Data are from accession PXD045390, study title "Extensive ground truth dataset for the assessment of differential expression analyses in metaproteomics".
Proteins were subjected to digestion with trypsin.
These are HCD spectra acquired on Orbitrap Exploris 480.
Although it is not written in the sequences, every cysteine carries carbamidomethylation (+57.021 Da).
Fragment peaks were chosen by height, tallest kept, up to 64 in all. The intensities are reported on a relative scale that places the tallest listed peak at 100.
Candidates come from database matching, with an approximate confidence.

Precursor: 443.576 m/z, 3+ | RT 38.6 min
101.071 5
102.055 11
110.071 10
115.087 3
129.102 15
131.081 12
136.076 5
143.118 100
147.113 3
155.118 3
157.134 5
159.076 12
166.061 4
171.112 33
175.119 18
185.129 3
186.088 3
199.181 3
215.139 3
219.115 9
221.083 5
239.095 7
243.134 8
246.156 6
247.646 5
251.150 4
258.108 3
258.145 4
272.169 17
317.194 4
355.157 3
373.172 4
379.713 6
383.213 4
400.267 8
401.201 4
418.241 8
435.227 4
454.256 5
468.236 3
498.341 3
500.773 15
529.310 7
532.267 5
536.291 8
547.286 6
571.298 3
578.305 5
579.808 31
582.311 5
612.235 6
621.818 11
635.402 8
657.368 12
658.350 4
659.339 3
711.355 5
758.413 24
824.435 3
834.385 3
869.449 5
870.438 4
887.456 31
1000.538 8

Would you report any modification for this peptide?
No reportable modification.

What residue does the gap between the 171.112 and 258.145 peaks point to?
That is a gap of 87.033, so it matches serine (S) (residue mass 87.032).

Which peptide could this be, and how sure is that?
AVSAIETQEKPR
Est. probability: 0.99

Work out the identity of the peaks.
101.071: immonium Q
102.055: immonium E
131.081: int SA-CO
143.118: a2
157.134: int AI-CO
159.076: int SA
171.112: b2
175.119: y1
185.129: int AI
215.139: int IE-CO
243.134: int IE
258.108: int QE
258.145: b3
272.169: y2
379.713: y6^2
400.267: y3
401.201: int SAIE
435.227: y7-H2O^2
500.773: y8^2
529.310: y4
536.291: y9^2
571.298: b6
579.808: y10^2
657.368: y5
758.413: y6
869.449: y7-H2O
870.438: y7-NH3
887.456: y7
1000.538: y8
Likely interfering peptide: M[Oxidation]VEQLEQAHAR, charge 3, m/z 443.22; its peaks: y2 246.156, y3 383.213, y5 582.311, y6 711.355, y7 824.435